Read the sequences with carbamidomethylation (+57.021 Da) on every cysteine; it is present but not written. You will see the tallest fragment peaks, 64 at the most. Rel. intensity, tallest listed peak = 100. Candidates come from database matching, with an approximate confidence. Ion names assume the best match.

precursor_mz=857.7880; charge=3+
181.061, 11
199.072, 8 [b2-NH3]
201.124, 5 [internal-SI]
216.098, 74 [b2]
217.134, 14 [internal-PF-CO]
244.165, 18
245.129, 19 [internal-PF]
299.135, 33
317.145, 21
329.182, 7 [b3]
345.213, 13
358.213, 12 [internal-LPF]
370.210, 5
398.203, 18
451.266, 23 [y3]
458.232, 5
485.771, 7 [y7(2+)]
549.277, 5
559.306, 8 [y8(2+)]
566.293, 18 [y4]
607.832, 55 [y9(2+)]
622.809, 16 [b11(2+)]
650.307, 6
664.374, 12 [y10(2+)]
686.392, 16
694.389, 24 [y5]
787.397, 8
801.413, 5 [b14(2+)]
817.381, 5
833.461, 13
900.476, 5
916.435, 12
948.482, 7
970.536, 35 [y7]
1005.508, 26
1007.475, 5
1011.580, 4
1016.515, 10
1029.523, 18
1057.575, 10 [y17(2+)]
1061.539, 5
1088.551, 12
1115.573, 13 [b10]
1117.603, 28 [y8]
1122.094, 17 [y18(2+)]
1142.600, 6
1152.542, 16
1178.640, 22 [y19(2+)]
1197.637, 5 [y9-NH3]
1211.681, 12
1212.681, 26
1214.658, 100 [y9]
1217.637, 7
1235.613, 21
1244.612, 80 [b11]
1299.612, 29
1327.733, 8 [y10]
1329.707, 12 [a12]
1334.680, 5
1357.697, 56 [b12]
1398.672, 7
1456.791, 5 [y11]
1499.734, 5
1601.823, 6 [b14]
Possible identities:
1. SQIESIRDSVELPFLYKDLYR - very strong, 99%
PTMs: none
Molecular formula: C117H183N29O36
Error: +1.6 ppm
Cleavages seen: 11 of 20
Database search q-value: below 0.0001
Observed mass: 2570.342 Da
Order not shown by the fragments: S1-Q2, S5-V10, L15-Y16, L19-R21
Probably mixed in: SQTVFMGDFPLM(+15.99)TPK [z=2] - y2 244.165, b3 317.145, y3 345.213, y10 1152.542, y11 1299.612, y12 1398.672, y13 1499.734

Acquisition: This one is from Frankia alni ACN14a. Sample details: strain: ACN14a. Proteins were digested with trypsin. For these measurements the instrument was Q Exactive.